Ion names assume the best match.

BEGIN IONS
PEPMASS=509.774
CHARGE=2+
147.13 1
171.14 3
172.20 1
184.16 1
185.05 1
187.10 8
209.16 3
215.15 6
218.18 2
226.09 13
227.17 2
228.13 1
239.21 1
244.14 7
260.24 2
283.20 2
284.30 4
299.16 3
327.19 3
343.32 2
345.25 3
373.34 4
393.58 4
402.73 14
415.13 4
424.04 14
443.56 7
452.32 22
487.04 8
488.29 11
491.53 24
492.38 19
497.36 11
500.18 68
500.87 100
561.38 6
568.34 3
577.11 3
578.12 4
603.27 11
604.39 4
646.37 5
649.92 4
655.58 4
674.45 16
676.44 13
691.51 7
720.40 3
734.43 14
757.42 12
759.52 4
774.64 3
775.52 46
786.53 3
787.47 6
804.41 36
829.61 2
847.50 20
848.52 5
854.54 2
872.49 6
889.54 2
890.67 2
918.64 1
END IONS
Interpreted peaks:
147.13,y1 +K
260.24,y2 +I
373.34,y3 +I
488.29,y4 +D
603.27,y5 +D
674.45,y6 +A
775.52,y7 +T
452.32,y8++ +K
244.14,b2 +DK
345.25,b3 +T
646.37,b6 +ADD
759.52,b7 +I
872.49,b8 +I
757.42,y7-H2O
226.09,b2-H2O
327.19,b3-H2O
854.54,b8-H2O
500.87,prec-H2O++
604.39,y5 isotope
Best match: DKTADDIIK, probability 99%
Mods: none
Bonds covered: 8 of 8
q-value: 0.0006
Neutral mass: 1017.533 Da
Stretches of unproven order: none

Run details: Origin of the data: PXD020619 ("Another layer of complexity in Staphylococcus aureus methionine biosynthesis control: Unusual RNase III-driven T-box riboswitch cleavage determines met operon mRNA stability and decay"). The material is from Staphylococcus aureus subsp. aureus str. Newman. Recorded for this sample: strain: Newman; material: cells; medium: chemically defined medium without methionine; treatment: methionine addition after methionine deprivation; dose: 10 mM methionine. The digest was prepared with trypsin. Fragment masses are of low resolution, good to about 0.5 m/z.